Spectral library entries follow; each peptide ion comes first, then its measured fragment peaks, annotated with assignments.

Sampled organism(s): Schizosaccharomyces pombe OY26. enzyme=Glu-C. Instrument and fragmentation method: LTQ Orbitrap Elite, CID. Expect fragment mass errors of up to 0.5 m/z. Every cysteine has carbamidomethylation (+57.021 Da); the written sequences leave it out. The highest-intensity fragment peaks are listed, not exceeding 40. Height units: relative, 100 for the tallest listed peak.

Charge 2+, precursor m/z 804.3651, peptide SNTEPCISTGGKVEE
268.07	5	?
284.95	6	b3-H2O
343.15	4	?
369.20	5	?
371.27	4	?
396.08	4	?
397.24	4	?
414.10	16	b4-H2O
415.19	4	?
432.06	9	b4
512.25	4	b5-NH3
515.67	4	?
561.28	4	y5
572.13	4	?
588.90	29	y11++
618.23	10	y6
659.39	6	?
694.57	9	?
704.11	4	?
708.50	4	?
713.57	6	?
719.30	10	y7
720.22	4	y7 isotope
722.35	18	?
725.73	4	?
730.70	6	?
768.48	5	?
769.58	4	?
872.55	5	?
900.59	6	?
919.44	7	y9
1029.37	11	b10-H2O
1158.42	4	y11-H2O
1176.48	100	y11
1177.49	45	y11 isotope
1232.52	4	b12
1305.51	4	y12
1306.71	5	?
1331.53	15	b13
1332.72	7	b13 isotope
Certainty: 99%

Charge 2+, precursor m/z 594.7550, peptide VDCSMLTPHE
235.09	19	?
267.09	11	y2-H2O
285.10	74	y2
375.18	12	b3
382.21	79	y3
390.81	12	?
440.48	12	?
443.47	12	?
465.31	15	y4-H2O
476.23	11	?
478.97	45	?
483.28	100	y4
484.33	13	y4 isotope
487.77	54	y8++
492.44	11	?
493.16	28	?
502.03	13	?
531.58	11	?
539.49	14	?
540.43	21	?
559.77	13	?
563.91	13	?
565.50	26	?
607.31	13	?
608.35	12	?
662.40	13	?
688.24	19	b6-H2O
706.31	75	b6
707.44	12	b6 isotope
711.25	22	?
727.45	36	y6
735.79	15	?
780.35	64	?
781.40	16	?
789.36	27	b7-H2O
807.36	14	b7
814.46	47	y7
885.57	12	?
903.62	15	?
974.43	17	y8
Certainty: 99%

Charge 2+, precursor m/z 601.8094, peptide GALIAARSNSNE
242.10	40	b3
262.24	17	y2
313.23	22	?
327.25	22	a4 or b7++
355.26	36	b4
381.25	16	?
398.33	24	a5
426.26	34	b5
463.34	15	y4
473.08	17	?
478.68	23	?
489.01	46	?
497.28	35	b6
519.89	46	?
528.56	37	b11++
529.57	15	?
533.38	21	?
536.94	24	?
538.13	20	?
550.26	20	y5
557.88	22	?
570.53	32	?
575.10	22	?
653.51	58	b7
654.46	23	b7 isotope
689.47	22	?
706.41	40	y6
740.49	31	b8
760.38	31	?
777.43	88	y7
778.59	20	y7 isotope
831.45	45	?
848.48	100	y8
849.50	33	y8 isotope
854.59	29	b9
855.95	16	?
941.65	39	b10
942.62	15	b10 isotope
961.56	23	y9
1055.64	16	b11
Certainty: 99%

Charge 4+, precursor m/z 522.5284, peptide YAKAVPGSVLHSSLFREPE
244.93	13	y2
253.12	41	?
296.09	14	?
301.66	24	?
330.55	21	?
339.69	22	?
342.30	12	?
434.27	14	b4
464.44	15	?
530.30	18	y4
533.31	90	b5
534.40	30	b5 isotope
551.51	13	y9++
591.22	14	?
599.07	14	?
608.46	55	?
612.46	17	?
615.49	33	?
618.63	26	y17+++
636.43	14	?
640.36	12	b13-H2O++
642.50	21	?
647.47	12	b18+++
649.23	11	?
650.02	17	?
656.09	15	?
657.77	28	y11++
677.32	39	y5
678.32	16	y5 isotope
692.27	26	?
701.36	61	y12++
706.38	21	b14++
711.35	16	?
712.08	15	?
720.65	66	?
729.12	20	?
729.78	100	y13++
769.25	69	?
778.16	69	y14++
964.40	14	y8
Certainty: 99%